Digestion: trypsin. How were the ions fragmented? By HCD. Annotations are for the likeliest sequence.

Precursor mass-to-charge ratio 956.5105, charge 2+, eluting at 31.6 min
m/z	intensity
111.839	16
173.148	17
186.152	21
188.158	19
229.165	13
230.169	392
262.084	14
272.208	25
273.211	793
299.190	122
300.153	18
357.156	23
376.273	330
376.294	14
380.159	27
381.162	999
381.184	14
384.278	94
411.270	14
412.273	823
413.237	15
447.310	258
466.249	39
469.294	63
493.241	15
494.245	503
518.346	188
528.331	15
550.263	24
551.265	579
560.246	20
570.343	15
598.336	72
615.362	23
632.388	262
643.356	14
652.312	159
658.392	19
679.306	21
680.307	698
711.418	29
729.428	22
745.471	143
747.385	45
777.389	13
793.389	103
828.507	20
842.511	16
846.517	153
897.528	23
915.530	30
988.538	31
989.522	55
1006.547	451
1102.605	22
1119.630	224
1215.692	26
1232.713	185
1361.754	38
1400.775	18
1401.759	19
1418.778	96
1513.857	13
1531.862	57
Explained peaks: 230.169 whole tag; 262.084 int(C[Carbamidomethyl]T); 300.153 int(LGE); 376.273 y1; 381.162 b1; 413.237 int(LGEL); 447.310 y2; 466.249 a2; 494.245 b2; 518.346 y3; 551.265 b3; 615.362 y4-NH3; 632.388 y4; 652.312 a4; 680.307 b4; 745.471 y5; 793.389 b5; 828.507 y6-H2O; 846.517 y6; 988.538 y7-H2O; 989.522 y7-NH3; 1006.547 y7; 1102.605 y8-NH3; 1119.630 y8; 1215.692 y9-NH3; 1232.713 y9; 1361.754 y10; 1400.775 y11-H2O; 1401.759 y11-NH3; 1418.778 y11; 1513.857 y12-H2O; 1531.862 y12
Plausible peptides:
1. [TMT6plex]-C[Trioxidation]LGELIC[Carbamidomethyl]TLNAAK[TMT6plex] - 90%
Precursor error: -7.7 ppm
Explained intensity: 71%
Cleavages seen: 12 of 12
Order not shown by the fragments: none